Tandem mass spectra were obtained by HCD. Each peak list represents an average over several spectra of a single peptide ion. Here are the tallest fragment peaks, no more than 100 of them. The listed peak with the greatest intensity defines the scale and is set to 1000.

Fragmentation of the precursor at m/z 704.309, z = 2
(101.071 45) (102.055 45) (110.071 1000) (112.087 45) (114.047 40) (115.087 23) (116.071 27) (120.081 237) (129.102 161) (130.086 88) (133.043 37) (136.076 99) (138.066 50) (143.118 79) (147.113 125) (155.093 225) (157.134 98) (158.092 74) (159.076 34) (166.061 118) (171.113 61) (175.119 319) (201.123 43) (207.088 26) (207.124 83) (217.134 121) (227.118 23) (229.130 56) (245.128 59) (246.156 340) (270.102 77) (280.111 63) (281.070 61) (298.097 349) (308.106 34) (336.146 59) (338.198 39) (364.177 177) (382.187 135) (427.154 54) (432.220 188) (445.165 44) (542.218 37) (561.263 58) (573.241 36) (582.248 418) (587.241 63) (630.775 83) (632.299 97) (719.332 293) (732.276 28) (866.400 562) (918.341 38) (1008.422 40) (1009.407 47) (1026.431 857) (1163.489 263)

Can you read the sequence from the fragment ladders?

Precursor: m/z 704.309; charge: 2+; neutral mass: 1406.603 Da.

y ions, from the C-terminus, starting at water plus a proton (19.018):
y1 175.119: +156.101 = R
y2 246.156: +71.037 = A
y 432.220: +186.064 = a gap (could be W, or A + D, or E + G, in either order)
y 561.263: +129.043 = E
y 632.299: +71.036 = A
y 719.332: +87.033 = S
y 866.400: +147.068 = F
y 1026.431: +160.031 = a gap (could be C + G, in either order)
y 1163.489: +137.058 = H
From the last y ion to the whole peptide (MH+): 244.12 = a gap (could be F + P, or L/I + M, in either order)

b ions read from the N-terminal end; the starting point is a proton (1.007):
b2 245.128: +244.121 = a gap (could be F + P, or L/I + M, in either order)
b3 382.187: +137.059 = H
b 542.218: +160.031 = a gap (could be C + G, in either order)

Reading, N- to C-terminus: <gap 244.121>H<gap 160.031>FSAE<gap 186.064>AR (unresolved stretches are given as masses).

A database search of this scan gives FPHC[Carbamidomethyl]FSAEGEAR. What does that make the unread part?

FP accounts for the 244.121 gap (calc. 244.121).
C[Carbamidomethyl] accounts for the 160.031 gap (calc. 160.031).
GE accounts for the 186.064 gap (calc. 186.064).
The peptide's calculated mass is 1406.604 Da.

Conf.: almost certain
Peak annotations: 175.119 y_1 | 246.156 y_2 | 432.220 y_4 | 561.263 y_5 | 632.299 y_6 | 719.332 y_7 | 866.400 y_8 | 1026.431 y_9 | 1163.489 y_10 | 582.248 y_10++ | 630.775 y_11++ | 245.128 b_2 | 382.187 b_3 | 542.218 b_4 | 158.092 y_1-NH3 | 229.130 y_2-NH3 | 1008.422 y_9-H2O | 1009.407 y_9-NH3 | 573.241 y_10-H2O++ | 227.118 b_2-H2O | 364.177 b_3-H2O | 217.134 a_2 | 159.076 int. SA | 270.102 int. HC[Carbamidomethyl]-CO | 280.111 int. C[Carbamidomethyl]F-CO | 298.097 int. HC[Carbamidomethyl] | 308.106 int. C[Carbamidomethyl]F | 445.165 int. HC[Carbamidomethyl]F | 102.055 immonium E | 110.071 immonium H | 112.087 immonium R-NH3 | 120.081 immonium F | 133.043 immonium C(cam)